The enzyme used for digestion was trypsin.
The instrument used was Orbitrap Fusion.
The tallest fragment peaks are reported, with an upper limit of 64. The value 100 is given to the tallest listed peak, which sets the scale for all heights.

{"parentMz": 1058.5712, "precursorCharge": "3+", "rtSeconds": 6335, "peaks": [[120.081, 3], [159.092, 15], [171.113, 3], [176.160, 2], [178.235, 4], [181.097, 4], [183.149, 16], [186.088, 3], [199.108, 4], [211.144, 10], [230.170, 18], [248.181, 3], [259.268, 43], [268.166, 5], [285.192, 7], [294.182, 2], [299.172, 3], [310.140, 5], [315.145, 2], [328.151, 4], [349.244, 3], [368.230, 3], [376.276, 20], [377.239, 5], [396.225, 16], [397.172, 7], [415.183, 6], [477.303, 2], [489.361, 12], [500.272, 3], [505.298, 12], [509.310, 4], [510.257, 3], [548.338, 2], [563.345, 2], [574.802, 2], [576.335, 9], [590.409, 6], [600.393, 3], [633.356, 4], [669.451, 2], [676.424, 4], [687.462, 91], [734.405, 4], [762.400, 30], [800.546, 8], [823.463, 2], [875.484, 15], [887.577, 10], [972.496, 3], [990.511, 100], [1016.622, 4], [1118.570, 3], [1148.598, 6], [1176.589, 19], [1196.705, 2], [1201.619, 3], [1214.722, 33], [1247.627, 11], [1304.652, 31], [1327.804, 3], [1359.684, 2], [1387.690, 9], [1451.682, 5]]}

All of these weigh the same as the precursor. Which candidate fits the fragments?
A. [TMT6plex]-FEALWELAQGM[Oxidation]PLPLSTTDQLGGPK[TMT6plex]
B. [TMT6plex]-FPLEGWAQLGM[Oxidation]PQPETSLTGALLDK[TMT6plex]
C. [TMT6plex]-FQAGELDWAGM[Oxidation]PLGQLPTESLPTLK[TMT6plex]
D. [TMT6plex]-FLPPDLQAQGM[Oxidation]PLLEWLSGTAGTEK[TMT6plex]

Final answer: C, [TMT6plex]-FQAGELDWAGM[Oxidation]PLGQLPTESLPTLK[TMT6plex].

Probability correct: 0.99
Annotated peaks: 376.276 y1+, 489.361 y2+, 590.409 y3+, 687.462 y4+, 800.546 y5+, 887.577 y6+, 1016.622 y7+, 1214.722 y9+, 1327.804 y10+, 377.239 b1+, 505.298 b2+, 576.335 b3+, 633.356 b4+, 762.400 b5+, 875.484 b6+, 990.511 b7+, 1176.589 b8+, 1247.627 b9+, 1304.652 b10+, 1451.682 b11+, 669.451 y4-H2O+, 1196.705 y9-H2O+, 972.496 b7-H2O+, 1387.690 b11-CH4SO+, 349.244 a1+, 477.303 a2+, 548.338 a3+, 734.405 a5+, 1148.598 a8+, 171.113 int. LG, 181.097 int. PT-H2O, 183.149 int. PL-CO, 186.088 int. GQ, 199.108 int. PT, 211.144 int. PL, 268.166 int. PLG, 299.172 int. LGQ, 310.140 int. PTE-H2O, 315.145 int. WAG, 328.151 int. PTE, 396.225 int. PLGQ, 415.183 int. GELD, 509.310 int. PLGQL, 120.081 immonium F, 159.092 immonium W, 230.170 cleaved tag